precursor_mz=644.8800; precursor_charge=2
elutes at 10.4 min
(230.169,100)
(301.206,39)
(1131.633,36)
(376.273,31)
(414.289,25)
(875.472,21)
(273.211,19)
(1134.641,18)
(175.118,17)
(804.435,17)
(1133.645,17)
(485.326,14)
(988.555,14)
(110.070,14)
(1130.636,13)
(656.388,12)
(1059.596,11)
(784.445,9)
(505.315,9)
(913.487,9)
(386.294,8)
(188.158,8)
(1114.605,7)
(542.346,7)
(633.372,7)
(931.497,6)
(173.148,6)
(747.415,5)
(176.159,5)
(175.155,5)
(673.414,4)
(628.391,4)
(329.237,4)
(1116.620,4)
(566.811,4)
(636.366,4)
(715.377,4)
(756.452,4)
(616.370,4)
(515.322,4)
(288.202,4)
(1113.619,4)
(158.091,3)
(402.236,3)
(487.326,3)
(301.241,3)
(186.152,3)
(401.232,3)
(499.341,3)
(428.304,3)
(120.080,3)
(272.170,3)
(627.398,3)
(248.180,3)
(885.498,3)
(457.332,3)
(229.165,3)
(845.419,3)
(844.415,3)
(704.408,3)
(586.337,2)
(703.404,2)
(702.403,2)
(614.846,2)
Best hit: [TMT6plex]-ALAGNQEK[TMT6plex] (99%)
Modifications: a TMT 6/10/11-plex tag on the N-terminus and a TMT 6/10/11-plex tag on K8
Precursor error: -7.6 ppm
Intensity explained: 59%
Backbone bonds with an ion: 7 of 7
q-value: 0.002
Precursor neutral mass: 1287.745 Da
Interpreted peaks:
m/z 230.17: tag ion
m/z 301.21: b1
m/z 376.27: y1
m/z 414.29: b2
m/z 875.47: y6
m/z 273.21: a1
m/z 804.44: y5
m/z 485.33: b3
m/z 988.56: y7
m/z 656.39: b5
m/z 784.45: b6
m/z 505.32: y2
m/z 913.49: b7
m/z 386.29: a2
m/z 542.35: b4
m/z 633.37: y3
m/z 747.42: y4
m/z 628.39: a5
m/z 636.37: precursor-NH3++
m/z 756.45: a6
m/z 885.50: a7
m/z 457.33: a3

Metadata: They suggest casein labelled with tandem mass tags (TMT) and measured in four runs, possibly as a method or standard test. Enzyme used for proteolysis: trypsin. Acquired with HCD fragmentation.